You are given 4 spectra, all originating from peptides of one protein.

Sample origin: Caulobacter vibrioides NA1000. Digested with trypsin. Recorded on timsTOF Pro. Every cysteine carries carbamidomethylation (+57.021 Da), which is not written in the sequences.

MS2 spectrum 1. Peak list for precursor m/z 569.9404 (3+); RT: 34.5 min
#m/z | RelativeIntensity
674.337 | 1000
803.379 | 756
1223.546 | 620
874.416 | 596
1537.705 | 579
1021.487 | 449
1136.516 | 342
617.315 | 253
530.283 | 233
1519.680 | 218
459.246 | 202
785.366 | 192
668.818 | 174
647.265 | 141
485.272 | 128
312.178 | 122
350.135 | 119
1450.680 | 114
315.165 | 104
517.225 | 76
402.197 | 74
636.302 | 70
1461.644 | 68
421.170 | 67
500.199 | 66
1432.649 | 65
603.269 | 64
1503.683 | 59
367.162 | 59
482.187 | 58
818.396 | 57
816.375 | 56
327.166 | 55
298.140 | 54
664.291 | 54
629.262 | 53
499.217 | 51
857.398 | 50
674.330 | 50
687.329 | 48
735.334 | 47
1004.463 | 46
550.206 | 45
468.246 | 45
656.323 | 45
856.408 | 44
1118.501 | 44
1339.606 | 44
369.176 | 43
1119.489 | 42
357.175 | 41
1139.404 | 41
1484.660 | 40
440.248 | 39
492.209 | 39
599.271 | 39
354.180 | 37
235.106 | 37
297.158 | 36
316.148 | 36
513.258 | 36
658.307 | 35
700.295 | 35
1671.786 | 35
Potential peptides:
- AVSNLSDFAEGSAFHR - 99%
Peak labels: y2+ at 312.178, y3+ at 459.246, y4+ at 530.283, y5+ at 617.315, y6+ at 674.337, y7+ at 803.379, y7++ at 402.197, y8+ at 874.416, y9+ at 1021.487, y10+ at 1136.516, y11+ at 1223.546, y12++ at 668.818, y13+ at 1450.680, y14+ at 1537.705, b5+ at 485.272, b7+ at 687.329, y4-NH3+ at 513.258, y6-H2O+ at 656.323, y7-H2O+ at 785.366, y8-H2O+ at 856.408, y8-NH3+ at 857.398, y9-NH3+ at 1004.463, y10-H2O+ at 1118.501, y10-NH3+ at 1119.489, y11-H2O++ at 603.269, y13-H2O+ at 1432.649, y14-H2O+ at 1519.680, b4-H2O+ at 354.180, b5-NH3+ at 468.246, int SNL-H2O at 297.158, int LSD-H2O at 298.140, int SNL at 315.165, int LSD at 316.148, int SDF at 350.135, int SDFA at 421.170

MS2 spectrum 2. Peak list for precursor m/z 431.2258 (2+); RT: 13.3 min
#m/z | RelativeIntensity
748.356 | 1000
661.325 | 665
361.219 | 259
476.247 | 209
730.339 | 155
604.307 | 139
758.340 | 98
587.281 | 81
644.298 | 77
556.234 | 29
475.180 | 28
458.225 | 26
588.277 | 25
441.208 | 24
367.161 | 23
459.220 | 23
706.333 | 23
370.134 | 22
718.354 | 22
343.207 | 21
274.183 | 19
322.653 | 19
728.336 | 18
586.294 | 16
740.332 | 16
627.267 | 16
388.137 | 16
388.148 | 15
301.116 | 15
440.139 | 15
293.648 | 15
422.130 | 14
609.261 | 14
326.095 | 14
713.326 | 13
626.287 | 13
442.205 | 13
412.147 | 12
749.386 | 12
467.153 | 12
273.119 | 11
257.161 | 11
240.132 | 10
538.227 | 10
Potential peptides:
- LSGQDSVR - 99%
Peak labels: y2+ at 274.183, y3+ at 361.219, y4+ at 476.247, y5+ at 604.307, y6+ at 661.325, y7+ at 748.356, y2-NH3+ at 257.161, y3-H2O+ at 343.207, y4-NH3+ at 459.220, y5-H2O+ at 586.294, y5-NH3+ at 587.281, y5-H2O++ at 293.648, y6-NH3+ at 644.298, y6-NH3++ at 322.653, y7-H2O+ at 730.339, b3-H2O+ at 240.132, int SGQ at 273.119, int GQD at 301.116, int SGQD at 388.148

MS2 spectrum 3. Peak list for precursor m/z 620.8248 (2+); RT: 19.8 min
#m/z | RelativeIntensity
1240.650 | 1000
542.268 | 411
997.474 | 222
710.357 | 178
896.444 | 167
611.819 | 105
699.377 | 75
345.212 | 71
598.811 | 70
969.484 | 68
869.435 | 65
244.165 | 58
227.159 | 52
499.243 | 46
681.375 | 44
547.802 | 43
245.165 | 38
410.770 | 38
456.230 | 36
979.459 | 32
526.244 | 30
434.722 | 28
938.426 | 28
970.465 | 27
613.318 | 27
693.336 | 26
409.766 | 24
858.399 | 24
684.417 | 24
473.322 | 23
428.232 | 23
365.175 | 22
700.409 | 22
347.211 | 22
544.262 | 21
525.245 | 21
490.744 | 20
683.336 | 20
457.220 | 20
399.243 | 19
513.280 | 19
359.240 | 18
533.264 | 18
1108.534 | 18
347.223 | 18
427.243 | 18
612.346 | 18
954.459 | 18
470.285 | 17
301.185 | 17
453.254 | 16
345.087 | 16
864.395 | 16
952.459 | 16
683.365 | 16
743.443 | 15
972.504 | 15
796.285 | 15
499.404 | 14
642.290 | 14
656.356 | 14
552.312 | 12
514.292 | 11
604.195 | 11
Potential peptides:
- RAAQDPAWTPK - 99%
Peak labels: y2+ at 244.165, y3+ at 345.212, y6+ at 699.377, b4+ at 427.243, b5+ at 542.268, b7+ at 710.357, b8+ at 896.444, b9+ at 997.474, b9++ at 499.243, y4-H2O+ at 513.280, y6-H2O+ at 681.375, b5-NH3+ at 525.245, b7-NH3+ at 693.336, b9-H2O+ at 979.459, a4+ at 399.243, a9+ at 969.484, precursor-H2O++ at 611.819, precursor+ at 1240.650

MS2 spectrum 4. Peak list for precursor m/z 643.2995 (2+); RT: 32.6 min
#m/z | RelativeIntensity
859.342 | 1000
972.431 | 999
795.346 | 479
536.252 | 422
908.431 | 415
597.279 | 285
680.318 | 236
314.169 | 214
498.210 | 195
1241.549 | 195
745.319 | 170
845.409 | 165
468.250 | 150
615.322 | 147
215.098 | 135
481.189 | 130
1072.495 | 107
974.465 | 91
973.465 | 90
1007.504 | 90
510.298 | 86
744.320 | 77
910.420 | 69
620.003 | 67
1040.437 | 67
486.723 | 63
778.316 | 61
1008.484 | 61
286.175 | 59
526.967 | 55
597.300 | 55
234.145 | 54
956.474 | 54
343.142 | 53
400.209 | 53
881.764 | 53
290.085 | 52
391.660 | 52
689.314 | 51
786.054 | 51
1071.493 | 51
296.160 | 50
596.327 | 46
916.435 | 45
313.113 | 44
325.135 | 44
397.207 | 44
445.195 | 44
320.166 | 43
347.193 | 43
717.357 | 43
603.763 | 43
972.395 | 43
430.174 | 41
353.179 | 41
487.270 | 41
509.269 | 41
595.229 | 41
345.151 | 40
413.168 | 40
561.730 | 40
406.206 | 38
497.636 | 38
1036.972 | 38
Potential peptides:
- DVVIDM[+15.9949]VCYR - 99%
Peak labels: y3+ at 498.210, y4+ at 597.279, y5+ at 744.320, y6+ at 859.342, y6++ at 430.174, y7+ at 972.431, y7++ at 486.723, y8+ at 1071.493, y8++ at 536.252, b2+ at 215.098, b3+ at 314.169, b6+ at 689.314, y3-NH3+ at 481.189, y5-CH4SO+ at 680.318, y6-CH4SO+ at 795.346, y7-CH4SO+ at 908.431, b3-H2O+ at 296.160, a3+ at 286.175

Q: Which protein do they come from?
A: 2-oxoglutarate dehydrogenase E1 component (sucA, A0A0H3C4B5).

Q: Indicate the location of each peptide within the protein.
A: RAAQDPAWTPK (60-70), DVVIDMVCYR (486-495), LSGQDSVR (655-662), AVSNLSDFAEGSAFHR (829-844).

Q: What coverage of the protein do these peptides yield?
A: Covered residues: 45/987 (5%).